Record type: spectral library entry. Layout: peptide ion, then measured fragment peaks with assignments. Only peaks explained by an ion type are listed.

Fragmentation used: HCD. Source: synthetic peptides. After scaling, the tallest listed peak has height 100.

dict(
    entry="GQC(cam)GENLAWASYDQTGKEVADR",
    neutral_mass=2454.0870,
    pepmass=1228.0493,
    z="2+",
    mz=np.array([175.119, 361.182, 460.251, 532.180, 589.295, 629.201, 742.281, 759.315, 774.409, 813.318, 830.342, 875.447, 962.457, 962.964, 986.494, 999.409, 1003.512, 1016.432, 1055.495, 1087.462, 1118.543, 1135.503, 1219.061, 1219.546, 1281.607, 1368.640, 1439.668, 1452.588, 1625.751, 1696.781, 1809.868]),
    relInt=np.array([35, 18, 17, 10, 20, 12, 21, 15, 15, 22, 19, 10, 10, 19, 8, 12, 39, 14, 12, 13, 15, 22, 32, 100, 12, 36, 46, 13, 40, 24, 7]),
    assignment=["y1", "y3", "y4", "b5", "y5", "b6-NH3", "b7-NH3", "b7", "y7", "b8-NH3", "b8", "y8", "y17++", "y17++ iso1", "y9-NH3", "b9-NH3", "y9", "b9", "y19++", "b10", "y10", "y20++", "prec-H2O++", "prec-NH3++", "y11", "y12", "y13", "b13", "y14", "y15", "y16"]
)
ID confidence: 99%

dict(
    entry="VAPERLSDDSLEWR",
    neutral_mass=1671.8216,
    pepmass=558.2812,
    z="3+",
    mz=np.array([143.118, 159.091, 171.113, 175.119, 302.165, 344.171, 361.198, 383.205, 472.229, 490.241, 501.580, 603.326, 638.817, 690.358, 694.333, 698.347, 703.339, 742.859, 743.354, 751.866, 787.384, 805.384, 920.418, 1007.448, 1120.534]),
    relInt=np.array([19, 2, 12, 4, 1, 2, 18, 2, 2, 15, 16, 6, 5, 11, 1, 6, 9, 3, 4, 100, 15, 6, 1, 2, 1]),
    assignment=["a2", "immonium W", "b2", "y1", "y4++", "y2-NH3", "y2", "internal-PER", "y3-H2O", "y3", "y12+++", "y4", "y10++", "y5", "y11-H2O++", "internal-PERLSD", "y11++", "y12-H2O++", "y12-NH3++", "y12++", "y13++", "y6", "y7", "y8", "y9"]
)
ID confidence: 99%